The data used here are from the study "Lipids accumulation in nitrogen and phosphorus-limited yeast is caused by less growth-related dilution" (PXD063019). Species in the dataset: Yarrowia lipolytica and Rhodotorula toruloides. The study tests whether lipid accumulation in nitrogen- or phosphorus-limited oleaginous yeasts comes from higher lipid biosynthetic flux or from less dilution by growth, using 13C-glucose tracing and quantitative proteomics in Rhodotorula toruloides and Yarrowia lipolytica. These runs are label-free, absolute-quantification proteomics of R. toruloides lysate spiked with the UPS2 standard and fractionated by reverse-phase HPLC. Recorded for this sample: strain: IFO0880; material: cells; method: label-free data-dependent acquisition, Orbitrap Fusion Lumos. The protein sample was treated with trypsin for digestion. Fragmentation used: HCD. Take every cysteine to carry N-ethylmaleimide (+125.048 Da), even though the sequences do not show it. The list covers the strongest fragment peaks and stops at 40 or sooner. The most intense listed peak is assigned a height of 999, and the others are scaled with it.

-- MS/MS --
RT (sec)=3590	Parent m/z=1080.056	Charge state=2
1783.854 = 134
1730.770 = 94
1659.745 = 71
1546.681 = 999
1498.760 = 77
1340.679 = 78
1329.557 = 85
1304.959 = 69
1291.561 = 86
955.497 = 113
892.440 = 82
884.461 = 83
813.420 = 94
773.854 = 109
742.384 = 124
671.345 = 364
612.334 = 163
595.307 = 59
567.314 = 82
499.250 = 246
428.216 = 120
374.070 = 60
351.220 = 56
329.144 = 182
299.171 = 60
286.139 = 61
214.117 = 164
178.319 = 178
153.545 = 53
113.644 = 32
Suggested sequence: YVLPTSASSANLAAAAPGSPASR (90%)
Modified residues: none
Molecular formula: C93H151N27O32
Share of listed intensity explained: 27%
Backbone bonds with an ion: 8 of 22
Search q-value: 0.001
Precursor neutral mass: 2158.097 Da
Peak labels:
671.345: y7
742.384: y8 +A
813.420: y9 +A
884.461: y10 +A
955.497: y11 +A
1340.679: y15
1498.760: y17 +AS
892.440: y20++ +PTS
286.139: PTS internal
299.171: ANL internal
Likely also present: NVDVALPSATQNELDEEDAK/2 at m/z 1079.51, with b2 214.117, b3 329.144, b4 428.216, b5 499.250, b6 612.334, y11 1291.561, y14 1546.681